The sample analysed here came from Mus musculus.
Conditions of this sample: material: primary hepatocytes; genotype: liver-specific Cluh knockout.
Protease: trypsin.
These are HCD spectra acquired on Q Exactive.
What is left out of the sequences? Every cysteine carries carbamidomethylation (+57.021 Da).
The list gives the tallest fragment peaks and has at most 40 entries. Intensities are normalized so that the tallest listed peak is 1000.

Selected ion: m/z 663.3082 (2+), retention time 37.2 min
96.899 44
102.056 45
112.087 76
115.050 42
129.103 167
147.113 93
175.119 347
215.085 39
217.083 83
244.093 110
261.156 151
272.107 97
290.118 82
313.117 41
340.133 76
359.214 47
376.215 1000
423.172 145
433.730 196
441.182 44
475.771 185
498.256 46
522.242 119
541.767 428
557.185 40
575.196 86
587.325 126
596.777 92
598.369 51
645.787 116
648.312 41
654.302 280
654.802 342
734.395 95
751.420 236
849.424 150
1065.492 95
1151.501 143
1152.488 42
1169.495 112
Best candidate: GGESEDFSSVRR (0.99)
Theoretical neutral mass: 1324.6008 Da
Error: +0.8 ppm
Cleavages seen: 5 of 11
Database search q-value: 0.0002
Protein: Acyl-CoA-binding domain-containing protein 5 (Acbd5, Q5XG73)
Residues: 374-385
Taxon: Mus musculus
Order taken from the database: S4-E5, F7-R11
Identified fragments: {"Imm-E": 102.056, "Imm-R-17": 112.087, "b2": 115.050, "y1": 175.119, "int ES": 217.083, "b3": 244.093, "b4-18": 313.117, "y6^2": 376.215, "y7^2": 433.730, "y9^2": 541.767, "b6-18": 557.185, "b6": 575.196, "y5-17": 587.325, "p-18^2": 654.302, "p-17^2": 654.802, "y6-17": 734.395, "y6": 751.420, "y7-17": 849.424, "y9-17": 1065.492, "b11": 1151.501}